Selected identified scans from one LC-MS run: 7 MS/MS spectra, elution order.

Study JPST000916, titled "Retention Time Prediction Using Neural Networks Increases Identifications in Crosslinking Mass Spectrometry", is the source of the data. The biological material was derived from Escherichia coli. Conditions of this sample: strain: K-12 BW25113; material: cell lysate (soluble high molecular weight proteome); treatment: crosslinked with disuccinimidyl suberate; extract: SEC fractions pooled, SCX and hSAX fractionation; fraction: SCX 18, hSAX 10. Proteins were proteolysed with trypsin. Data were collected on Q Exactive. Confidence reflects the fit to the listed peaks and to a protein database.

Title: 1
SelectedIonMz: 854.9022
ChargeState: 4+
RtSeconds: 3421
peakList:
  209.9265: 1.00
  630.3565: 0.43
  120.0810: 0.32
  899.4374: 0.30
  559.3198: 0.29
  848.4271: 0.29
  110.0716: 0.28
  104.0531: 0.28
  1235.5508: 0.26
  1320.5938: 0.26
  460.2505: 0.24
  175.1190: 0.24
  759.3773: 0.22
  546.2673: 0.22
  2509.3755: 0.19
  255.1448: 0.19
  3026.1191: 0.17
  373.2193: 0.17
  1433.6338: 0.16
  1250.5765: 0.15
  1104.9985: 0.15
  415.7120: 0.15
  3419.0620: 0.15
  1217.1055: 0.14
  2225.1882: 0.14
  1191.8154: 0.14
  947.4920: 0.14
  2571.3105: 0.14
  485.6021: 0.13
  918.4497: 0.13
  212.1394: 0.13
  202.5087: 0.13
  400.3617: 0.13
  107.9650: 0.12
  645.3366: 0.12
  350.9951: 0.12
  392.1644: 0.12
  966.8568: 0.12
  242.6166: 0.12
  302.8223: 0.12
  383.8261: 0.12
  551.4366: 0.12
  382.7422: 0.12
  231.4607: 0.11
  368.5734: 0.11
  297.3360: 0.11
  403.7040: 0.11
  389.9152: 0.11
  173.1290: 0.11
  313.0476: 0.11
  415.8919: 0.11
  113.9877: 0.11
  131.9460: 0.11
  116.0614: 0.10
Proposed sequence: RYPEVNASIDGDDVVYHNYFDVSMAVSTPR [probable, 90%]
Molecular formula: C150H222N40O50S
Order taken from the database: R1-E4, I9-D21, S23-M24, T28-P29
Peak identities: 104.0531 (imm. M), 110.0716 (imm. H), 120.0810 (imm. F), 175.1190 (y1), 255.1448 (y2-NH3), 373.2193 (y3), 415.7120 (b7^2+), 460.2505 (y4), 546.2673 (b4), 559.3198 (y5), 630.3565 (y6), 645.3366 (b5), 759.3773 (b6), 848.4271 (y8), 899.4374 (b8-H2O), 947.4920 (y9), 1235.5508 (b21^2+), 1250.5765 (y22^2+), 1320.5938 (y24-H2O^2+)

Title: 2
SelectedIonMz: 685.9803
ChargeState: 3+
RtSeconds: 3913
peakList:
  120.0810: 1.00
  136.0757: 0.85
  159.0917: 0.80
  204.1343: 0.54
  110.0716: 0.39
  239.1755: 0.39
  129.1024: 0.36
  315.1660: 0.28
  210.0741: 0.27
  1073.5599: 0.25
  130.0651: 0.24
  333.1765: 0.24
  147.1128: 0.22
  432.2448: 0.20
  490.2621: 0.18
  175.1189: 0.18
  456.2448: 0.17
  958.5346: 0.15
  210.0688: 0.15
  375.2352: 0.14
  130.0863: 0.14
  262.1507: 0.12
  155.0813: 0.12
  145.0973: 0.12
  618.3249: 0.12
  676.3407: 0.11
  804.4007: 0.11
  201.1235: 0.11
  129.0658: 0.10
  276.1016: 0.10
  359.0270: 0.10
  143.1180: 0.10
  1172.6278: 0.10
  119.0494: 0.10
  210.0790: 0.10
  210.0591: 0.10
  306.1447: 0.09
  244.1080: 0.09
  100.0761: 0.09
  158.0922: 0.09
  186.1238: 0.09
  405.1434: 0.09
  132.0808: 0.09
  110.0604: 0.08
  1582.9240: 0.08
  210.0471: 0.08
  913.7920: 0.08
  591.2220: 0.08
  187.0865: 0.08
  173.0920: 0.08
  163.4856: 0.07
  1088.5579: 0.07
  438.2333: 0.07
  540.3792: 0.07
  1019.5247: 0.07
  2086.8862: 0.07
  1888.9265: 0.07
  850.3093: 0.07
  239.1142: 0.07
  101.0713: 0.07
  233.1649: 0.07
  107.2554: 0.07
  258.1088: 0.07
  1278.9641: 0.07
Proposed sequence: M[Oxidation]QEWFESGLQQWDISR [secure, 99%]
Molecular formula: C91H130N24O29S
Order taken from the database: M1-Q2, F5-Q10
Peak identities: 101.0713 (imm. Q), 120.0810 (imm. F), 158.0922 (y1-NH3), 159.0917 (imm. W), 175.1189 (y1), 262.1507 (y2), 276.1016 (b2), 375.2352 (y3), 405.1434 (b3), 490.2621 (y4), 591.2220 (b4), 676.3407 (y5), 804.4007 (y6), 850.3093 (b6-NH3)

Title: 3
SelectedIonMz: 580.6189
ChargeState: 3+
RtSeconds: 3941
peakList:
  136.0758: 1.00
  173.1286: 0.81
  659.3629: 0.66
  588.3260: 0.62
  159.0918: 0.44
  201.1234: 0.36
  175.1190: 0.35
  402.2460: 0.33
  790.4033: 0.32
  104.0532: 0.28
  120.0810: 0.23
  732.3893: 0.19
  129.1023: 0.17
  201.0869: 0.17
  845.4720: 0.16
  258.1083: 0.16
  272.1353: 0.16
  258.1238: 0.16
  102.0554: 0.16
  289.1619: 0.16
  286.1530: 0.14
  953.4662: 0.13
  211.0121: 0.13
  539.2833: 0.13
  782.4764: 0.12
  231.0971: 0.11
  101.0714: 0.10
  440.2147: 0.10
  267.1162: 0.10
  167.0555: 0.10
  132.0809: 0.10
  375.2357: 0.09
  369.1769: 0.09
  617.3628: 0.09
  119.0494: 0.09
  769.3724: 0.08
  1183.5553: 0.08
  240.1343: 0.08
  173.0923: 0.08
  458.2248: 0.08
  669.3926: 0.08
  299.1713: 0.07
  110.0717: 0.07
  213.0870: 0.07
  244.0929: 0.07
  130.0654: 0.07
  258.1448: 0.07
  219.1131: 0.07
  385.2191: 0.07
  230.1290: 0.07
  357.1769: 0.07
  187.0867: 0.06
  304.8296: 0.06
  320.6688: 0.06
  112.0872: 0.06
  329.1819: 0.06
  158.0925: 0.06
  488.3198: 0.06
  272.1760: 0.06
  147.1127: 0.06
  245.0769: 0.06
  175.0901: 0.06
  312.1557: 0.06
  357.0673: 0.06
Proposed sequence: TVAEGVTEYMAWLNR [secure, 99%]
Molecular formula: C77H118N20O24S
Order taken from the database: T1-V2, A3-G5, T7-E8
Peak identities: 102.0554 (imm. E), 104.0532 (imm. M), 112.0872 (imm. R-NH3), 136.0758 (imm. Y), 158.0925 (y1-NH3), 159.0918 (imm. W), 173.0923 (internal AE-CO), 173.1286 (a2), 175.1190 (y1), 201.0869 (internal AE), 201.1234 (b2), 213.0870 (internal TE-H2O), 230.1290 (internal AW-CO), 231.0971 (internal TE), 240.1343 (internal GVT-H2O), 258.1083 (internal AEG), 258.1238 (internal AW), 258.1448 (internal GVT), 272.1353 (y2-NH3), 286.1530 (y4-NH3^2+), 289.1619 (y2), 357.1769 (internal VAEG), 385.2191 (y3-NH3), 402.2460 (y3), 440.2147 (b5-H2O), 458.2248 (b5), 539.2833 (b6-H2O), 588.3260 (y4), 659.3629 (y5), 769.3724 (b8-H2O), 790.4033 (y6), 953.4662 (y7), 1183.5553 (y9)

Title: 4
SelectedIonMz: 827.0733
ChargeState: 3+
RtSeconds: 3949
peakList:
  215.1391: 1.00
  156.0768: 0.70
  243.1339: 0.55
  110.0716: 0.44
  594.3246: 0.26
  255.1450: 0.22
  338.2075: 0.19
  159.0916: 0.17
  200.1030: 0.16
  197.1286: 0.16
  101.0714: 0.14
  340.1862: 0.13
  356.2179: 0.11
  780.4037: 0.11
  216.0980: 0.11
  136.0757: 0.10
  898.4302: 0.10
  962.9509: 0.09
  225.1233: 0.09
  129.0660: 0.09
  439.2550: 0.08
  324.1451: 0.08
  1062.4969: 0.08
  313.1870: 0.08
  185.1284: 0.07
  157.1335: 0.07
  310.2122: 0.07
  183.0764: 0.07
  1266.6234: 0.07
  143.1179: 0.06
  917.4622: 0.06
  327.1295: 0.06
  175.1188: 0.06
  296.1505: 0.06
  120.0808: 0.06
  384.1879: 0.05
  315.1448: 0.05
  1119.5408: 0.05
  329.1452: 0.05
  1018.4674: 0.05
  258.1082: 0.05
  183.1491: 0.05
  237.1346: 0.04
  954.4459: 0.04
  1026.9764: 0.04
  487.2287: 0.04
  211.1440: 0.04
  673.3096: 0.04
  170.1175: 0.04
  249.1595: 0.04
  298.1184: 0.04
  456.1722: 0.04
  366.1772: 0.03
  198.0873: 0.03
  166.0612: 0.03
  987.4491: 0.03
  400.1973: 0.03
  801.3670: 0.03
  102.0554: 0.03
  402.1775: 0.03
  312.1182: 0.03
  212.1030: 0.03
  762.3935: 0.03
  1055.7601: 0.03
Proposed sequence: EIIAQESQWQSYVHWPLEVH [secure, 99%]
Molecular formula: C115H163N29O33
Order taken from the database: E1-I2, S7-Q10, S11-V13, P16-L17
Peak identities: 101.0714 (imm. Q), 102.0554 (a1), 110.0716 (imm. H), 136.0757 (imm. Y), 156.0768 (y1), 157.1335 (internal IA-CO), 159.0916 (imm. W), 183.1491 (internal PL-CO), 185.1284 (internal IA), 198.0873 (internal SQ-H2O), 200.1030 (internal AQ), 211.1440 (internal PL), 215.1391 (a2), 216.0980 (internal SQ), 225.1233 (b2-H2O), 237.1346 (y2-H2O), 243.1339 (b2), 255.1450 (y2), 258.1082 (internal QE), 296.1505 (internal HW-CO), 313.1870 (internal IAQ), 315.1448 (internal QW), 324.1451 (internal HW), 329.1452 (internal AQE), 338.2075 (b3-H2O), 340.1862 (internal PLE), 356.2179 (b3), 366.1772 (y3-H2O), 384.1879 (y3), 400.1973 (internal YVH), 402.1775 (internal SQW), 439.2550 (internal PLEV), 487.2287 (internal SYVH), 594.3246 (y5), 762.3935 (y6-H2O), 780.4037 (y6), 898.4302 (y14^2+), 917.4622 (y7), 954.4459 (y15-NH3^2+), 962.9509 (y15^2+), 1018.4674 (y16-NH3^2+), 1026.9764 (y16^2+), 1062.4969 (y17^2+), 1266.6234 (y10)

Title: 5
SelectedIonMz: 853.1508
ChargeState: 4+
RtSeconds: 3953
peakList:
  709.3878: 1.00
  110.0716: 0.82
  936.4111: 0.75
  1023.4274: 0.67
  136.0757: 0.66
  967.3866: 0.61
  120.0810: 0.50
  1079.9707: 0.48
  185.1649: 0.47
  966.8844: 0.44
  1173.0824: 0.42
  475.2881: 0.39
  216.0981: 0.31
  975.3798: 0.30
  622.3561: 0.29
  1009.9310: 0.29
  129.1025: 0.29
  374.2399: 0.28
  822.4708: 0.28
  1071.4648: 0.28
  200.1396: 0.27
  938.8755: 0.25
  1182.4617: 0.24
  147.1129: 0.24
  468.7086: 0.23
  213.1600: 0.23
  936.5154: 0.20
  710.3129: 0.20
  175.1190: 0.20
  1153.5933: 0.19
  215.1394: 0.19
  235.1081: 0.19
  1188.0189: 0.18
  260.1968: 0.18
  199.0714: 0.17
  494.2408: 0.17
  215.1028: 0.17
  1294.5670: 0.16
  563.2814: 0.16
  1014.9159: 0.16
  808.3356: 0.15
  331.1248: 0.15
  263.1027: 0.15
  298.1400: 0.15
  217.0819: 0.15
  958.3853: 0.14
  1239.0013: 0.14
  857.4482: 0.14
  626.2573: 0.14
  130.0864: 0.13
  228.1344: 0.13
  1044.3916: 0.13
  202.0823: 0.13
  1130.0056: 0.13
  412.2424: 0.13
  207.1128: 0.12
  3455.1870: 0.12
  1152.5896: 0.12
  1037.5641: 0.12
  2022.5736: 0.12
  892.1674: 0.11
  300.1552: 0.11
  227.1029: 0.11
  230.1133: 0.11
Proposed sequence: NDYDQTHTPMFHQMEGLIVDTNISFTNLK [secure, 99%]
Molecular formula: C149H225N39O49S2
Order taken from the database: N1-T8, P9-Q13, M14-G16
Peak identities: 110.0716 (imm. H), 120.0810 (imm. F), 129.1025 (y1-H2O), 130.0864 (y1-NH3), 136.0757 (imm. Y), 147.1129 (y1), 185.1649 (internal IV-CO), 199.0714 (internal DT-H2O), 200.1396 (internal NI-CO), 202.0823 (a2), 207.1128 (internal SF-CO), 213.1600 (internal IV), 215.1028 (internal VD), 216.0981 (internal TN), 217.0819 (internal DT), 228.1344 (internal NI), 230.1133 (internal QT), 235.1081 (internal SF), 260.1968 (y2), 300.1552 (internal EGL), 331.1248 (internal DTN), 374.2399 (y3), 475.2881 (y4), 622.3561 (y5), 709.3878 (y6), 808.3356 (b13^2+), 822.4708 (y7), 936.5154 (y8), 966.8844 (b16^2+), 967.3866 (b16^2+ M+1), 975.3798 (b8), 1014.9159 (b17-NH3^2+), 1023.4274 (b17^2+), 1037.5641 (y9), 1071.4648 (b18-NH3^2+), 1079.9707 (b18^2+), 1152.5896 (y10), 1294.5670 (b22^2+)

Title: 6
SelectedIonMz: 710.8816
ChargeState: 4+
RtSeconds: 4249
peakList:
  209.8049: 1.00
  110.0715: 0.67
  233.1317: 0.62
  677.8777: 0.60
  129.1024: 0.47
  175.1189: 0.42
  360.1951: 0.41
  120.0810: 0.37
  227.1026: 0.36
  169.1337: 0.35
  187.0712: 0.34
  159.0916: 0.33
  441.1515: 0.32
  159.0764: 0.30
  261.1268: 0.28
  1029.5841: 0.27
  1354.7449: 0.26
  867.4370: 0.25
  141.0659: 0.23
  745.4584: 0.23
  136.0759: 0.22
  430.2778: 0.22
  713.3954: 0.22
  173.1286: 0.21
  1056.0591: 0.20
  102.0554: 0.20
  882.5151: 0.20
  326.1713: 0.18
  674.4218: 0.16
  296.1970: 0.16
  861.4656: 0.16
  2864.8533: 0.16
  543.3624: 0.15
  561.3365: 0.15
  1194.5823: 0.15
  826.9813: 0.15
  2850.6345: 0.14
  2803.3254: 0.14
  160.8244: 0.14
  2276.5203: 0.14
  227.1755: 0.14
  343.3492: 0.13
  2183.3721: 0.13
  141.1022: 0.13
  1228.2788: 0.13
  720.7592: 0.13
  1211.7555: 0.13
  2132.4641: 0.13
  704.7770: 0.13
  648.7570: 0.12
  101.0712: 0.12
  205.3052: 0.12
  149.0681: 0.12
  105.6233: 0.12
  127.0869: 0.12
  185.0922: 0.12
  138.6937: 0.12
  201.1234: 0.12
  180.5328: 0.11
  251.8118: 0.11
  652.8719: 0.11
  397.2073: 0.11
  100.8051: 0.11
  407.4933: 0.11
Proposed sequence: M[Oxidation]LVWQEKEELLAPEVFHALTTALR [probable, 90%]
Molecular formula: C130H206N32O37S
Order taken from the database: M1-L2, W4-L11, P13-V15, T20-L23
Peak identities: 101.0712 (imm. Q), 102.0554 (imm. E), 110.0715 (imm. H), 120.0810 (imm. F), 159.0916 (imm. W), 175.1189 (y1), 233.1317 (a2), 261.1268 (b2), 296.1970 (b3-CH4SO), 326.1713 (internal PEV), 360.1951 (b3), 397.2073 (internal APEV), 561.3365 (y5), 674.4218 (y6), 677.8777 (y12^2+), 713.3954 (y13^2+), 745.4584 (y7), 882.5151 (y8), 1029.5841 (y9), 1354.7449 (y12)

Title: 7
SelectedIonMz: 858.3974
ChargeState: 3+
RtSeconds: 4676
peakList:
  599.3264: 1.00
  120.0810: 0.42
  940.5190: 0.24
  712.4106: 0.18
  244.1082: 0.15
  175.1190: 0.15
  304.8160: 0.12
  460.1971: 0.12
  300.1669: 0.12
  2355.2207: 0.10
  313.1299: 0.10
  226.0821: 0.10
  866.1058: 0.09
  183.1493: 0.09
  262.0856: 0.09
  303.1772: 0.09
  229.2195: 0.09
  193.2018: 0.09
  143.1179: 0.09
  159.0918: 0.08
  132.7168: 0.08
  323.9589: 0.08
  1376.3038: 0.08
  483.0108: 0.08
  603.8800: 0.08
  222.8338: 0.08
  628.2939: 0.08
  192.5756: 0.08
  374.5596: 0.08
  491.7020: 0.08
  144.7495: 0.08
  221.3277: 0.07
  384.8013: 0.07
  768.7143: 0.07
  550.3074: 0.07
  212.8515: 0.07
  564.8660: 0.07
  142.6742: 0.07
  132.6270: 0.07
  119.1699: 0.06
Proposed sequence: GWSFFNEEM[Oxidation]NEFVDLLPAQQR [probable, 90%]
Molecular formula: C116H165N29O36S
Order taken from the database: G1-W2, S3-V13, D14-L15, P17-Q19
Peak identities: 120.0810 (imm. F), 159.0918 (imm. W), 175.1190 (y1), 244.1082 (b2), 262.0856 (internal M[Oxidation]N), 300.1669 (y5^2+), 303.1772 (y2), 313.1299 (b3-H2O), 460.1971 (b4-H2O), 599.3264 (y5), 712.4106 (y6), 940.5190 (y8)